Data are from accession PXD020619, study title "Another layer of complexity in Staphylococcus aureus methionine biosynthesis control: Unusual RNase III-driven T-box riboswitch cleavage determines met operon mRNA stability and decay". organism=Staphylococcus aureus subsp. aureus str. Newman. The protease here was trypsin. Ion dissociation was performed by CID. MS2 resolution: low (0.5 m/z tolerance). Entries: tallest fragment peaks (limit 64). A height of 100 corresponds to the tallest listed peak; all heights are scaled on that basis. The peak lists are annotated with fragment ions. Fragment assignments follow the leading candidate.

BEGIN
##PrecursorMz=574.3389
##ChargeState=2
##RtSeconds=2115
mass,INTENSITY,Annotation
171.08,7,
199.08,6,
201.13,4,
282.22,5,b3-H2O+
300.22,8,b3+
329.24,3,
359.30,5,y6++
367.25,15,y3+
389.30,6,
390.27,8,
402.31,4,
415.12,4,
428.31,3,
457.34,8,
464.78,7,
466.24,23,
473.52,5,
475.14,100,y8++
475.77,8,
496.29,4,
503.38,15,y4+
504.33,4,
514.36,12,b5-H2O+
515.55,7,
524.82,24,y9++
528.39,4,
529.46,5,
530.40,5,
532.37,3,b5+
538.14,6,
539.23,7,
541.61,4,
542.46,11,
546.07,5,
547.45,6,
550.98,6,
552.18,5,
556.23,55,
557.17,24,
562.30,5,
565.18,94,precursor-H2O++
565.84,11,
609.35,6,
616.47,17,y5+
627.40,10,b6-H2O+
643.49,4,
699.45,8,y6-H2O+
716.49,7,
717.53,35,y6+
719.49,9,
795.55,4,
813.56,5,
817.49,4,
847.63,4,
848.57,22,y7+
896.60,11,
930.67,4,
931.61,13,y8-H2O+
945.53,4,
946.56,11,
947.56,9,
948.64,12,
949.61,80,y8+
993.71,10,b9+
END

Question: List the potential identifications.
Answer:
1) VVTMTIK[Label:13C(6)15N(2)]PDK[Label:13C(6)15N(2)] - very high

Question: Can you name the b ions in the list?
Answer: b3, b5 and b9.